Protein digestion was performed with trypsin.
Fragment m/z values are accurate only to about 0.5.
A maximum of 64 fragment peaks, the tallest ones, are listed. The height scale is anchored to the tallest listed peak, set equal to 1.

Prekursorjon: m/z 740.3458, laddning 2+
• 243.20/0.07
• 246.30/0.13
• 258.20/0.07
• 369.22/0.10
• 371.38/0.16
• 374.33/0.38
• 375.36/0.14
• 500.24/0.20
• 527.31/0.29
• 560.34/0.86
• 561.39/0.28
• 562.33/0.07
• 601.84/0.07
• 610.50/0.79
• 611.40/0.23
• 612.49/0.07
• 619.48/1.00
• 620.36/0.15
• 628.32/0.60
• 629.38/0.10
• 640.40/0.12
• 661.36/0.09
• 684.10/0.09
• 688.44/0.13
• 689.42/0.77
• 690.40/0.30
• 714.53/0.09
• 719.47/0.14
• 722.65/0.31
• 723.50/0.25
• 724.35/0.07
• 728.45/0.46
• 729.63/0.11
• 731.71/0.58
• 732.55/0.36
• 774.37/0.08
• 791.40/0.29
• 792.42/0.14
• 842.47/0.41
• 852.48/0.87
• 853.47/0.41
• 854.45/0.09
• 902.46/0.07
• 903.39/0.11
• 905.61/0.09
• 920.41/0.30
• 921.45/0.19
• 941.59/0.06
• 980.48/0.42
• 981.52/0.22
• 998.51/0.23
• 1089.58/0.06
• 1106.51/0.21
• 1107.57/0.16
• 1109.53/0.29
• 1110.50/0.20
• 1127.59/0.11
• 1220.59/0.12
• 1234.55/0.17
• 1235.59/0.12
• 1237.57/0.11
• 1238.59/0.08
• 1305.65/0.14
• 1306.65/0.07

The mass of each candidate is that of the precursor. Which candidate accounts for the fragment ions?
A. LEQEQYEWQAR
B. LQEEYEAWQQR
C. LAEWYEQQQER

Choice A, LEQEQYEWQAR.

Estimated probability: 0.99
Assigned peaks:
246.30: y2
374.33: y3
560.34: y4
689.42: y5
852.48: y6
980.48: y7
1109.53: y8
1237.57: y9
619.48: y9++
684.10: y10++
243.20: b2
500.24: b4
628.32: b5
791.40: b6
920.41: b7
1106.51: b8
1234.55: b9
1305.65: b10
1220.59: y9-NH3
774.37: b6-NH3
902.46: b7-H2O
903.39: b7-NH3
1089.58: b8-NH3
731.71: parent-H2O++
561.39: y4 isotope
629.38: b5 isotope
690.40: y5 isotope
792.42: b6 isotope
853.47: y6 isotope
921.45: b7 isotope
981.52: y7 isotope
1107.57: b8 isotope
1110.50: y8 isotope
1235.59: b9 isotope
1238.59: y9 isotope
1306.65: b10 isotope